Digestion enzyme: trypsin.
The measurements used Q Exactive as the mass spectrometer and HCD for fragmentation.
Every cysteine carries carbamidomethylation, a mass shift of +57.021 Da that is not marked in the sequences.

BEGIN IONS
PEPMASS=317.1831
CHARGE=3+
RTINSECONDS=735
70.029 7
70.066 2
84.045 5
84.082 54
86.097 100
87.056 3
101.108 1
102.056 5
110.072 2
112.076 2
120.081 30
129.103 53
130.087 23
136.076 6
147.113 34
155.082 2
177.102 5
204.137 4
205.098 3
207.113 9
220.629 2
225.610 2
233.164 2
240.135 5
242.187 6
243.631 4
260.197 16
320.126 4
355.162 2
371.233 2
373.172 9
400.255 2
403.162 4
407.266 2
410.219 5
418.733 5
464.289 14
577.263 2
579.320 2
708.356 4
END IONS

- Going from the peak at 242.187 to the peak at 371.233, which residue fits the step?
  Gap: 129.046 | Match: glutamate (E) | Residue mass: 129.043

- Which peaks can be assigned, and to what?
  immonium E-H2O at 84.05; immonium K-NH3 at 84.08; immonium L/I at 86.10; immonium K at 101.11; immonium E at 102.06; immonium F at 120.08; y1-H2O at 129.10; y1-NH3 at 130.09; y1 at 147.11; int. GF-CO at 177.10; y3 2+ at 204.14; int. GF at 205.10; b2 at 242.19; b4 2+ at 243.63; y2 at 260.20; int. N[Deamidated]GF at 320.13; int. KEN[Deamidated]-H2O at 355.16; b3 at 371.23; int. KEN[Deamidated] at 373.17; y3 at 407.27; y7-NH3 2+ at 410.22; y7 2+ at 418.73; y4 at 464.29; y5 at 579.32; y6 at 708.36

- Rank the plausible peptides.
  #1 LKEN[Deamidated]GFIK (prob. 0.99)

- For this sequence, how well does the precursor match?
  Calculated m/z: 317.1833; error: -0.6 ppm.

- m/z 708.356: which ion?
  Peak at m/z 708.356, assigned y6: the last 6 residues (ENGFIK), charge 1+.